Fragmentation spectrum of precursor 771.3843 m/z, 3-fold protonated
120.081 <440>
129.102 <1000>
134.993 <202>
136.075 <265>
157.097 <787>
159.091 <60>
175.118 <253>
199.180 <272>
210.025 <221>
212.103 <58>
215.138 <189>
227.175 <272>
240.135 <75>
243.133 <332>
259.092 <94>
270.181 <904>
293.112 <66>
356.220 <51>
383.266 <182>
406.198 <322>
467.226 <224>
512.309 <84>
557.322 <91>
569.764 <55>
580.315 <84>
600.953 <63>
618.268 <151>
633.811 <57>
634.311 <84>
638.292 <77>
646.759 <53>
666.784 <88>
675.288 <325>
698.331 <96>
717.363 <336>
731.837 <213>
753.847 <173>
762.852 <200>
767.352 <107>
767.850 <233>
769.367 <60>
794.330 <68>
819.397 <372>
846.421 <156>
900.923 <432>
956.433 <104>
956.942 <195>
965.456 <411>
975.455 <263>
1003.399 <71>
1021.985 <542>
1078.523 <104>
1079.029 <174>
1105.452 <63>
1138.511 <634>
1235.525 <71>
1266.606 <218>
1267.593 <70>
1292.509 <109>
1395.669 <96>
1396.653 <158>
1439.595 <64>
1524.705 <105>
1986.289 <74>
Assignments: 129.102 a1; 136.075 immonium Y; 157.097 b1; 175.118 y1; 199.180 int. LL-CO; 215.138 int. LE-CO; 227.175 int. LL; 243.133 int. LE; 259.092 int. EE; 270.181 b2; 293.112 int. EY; 356.220 int. LLE; 383.266 b3; 406.198 int. LEY; 467.226 y3; 512.309 b4; 569.764 y8 2+; 580.315 y4; 633.811 y9 2+; 634.311 y9 2+ isotope; 698.331 y10 2+; 717.363 y5; 753.847 y11-H2O 2+; 762.852 y11 2+; 819.397 y12 2+; 846.421 y6; 900.923 y13 2+; 956.433 y14-H2O 2+; 956.942 y14-NH3 2+; 965.456 y14 2+; 975.455 y7; 1021.985 y15 2+; 1078.523 y16 2+; 1079.029 y16 2+ isotope; 1138.511 y8; 1266.606 y9; 1395.669 y10; 1524.705 y11
Best candidate: (+43.01)-LLLEYLEEKYEEHLYER
Probability correct: 85%
Theoretical neutral mass: 2311.1372 Da
Share of listed intensity explained: 76%
Bonds covered: 15 of 16
Source protein: Glutathione S-transferase class-mu 26 kDa isozyme (P08515)

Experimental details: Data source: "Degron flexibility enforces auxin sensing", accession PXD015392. Sample: Arabidopsis thaliana. The protease here was trypsin. Measured on Q Exactive Plus.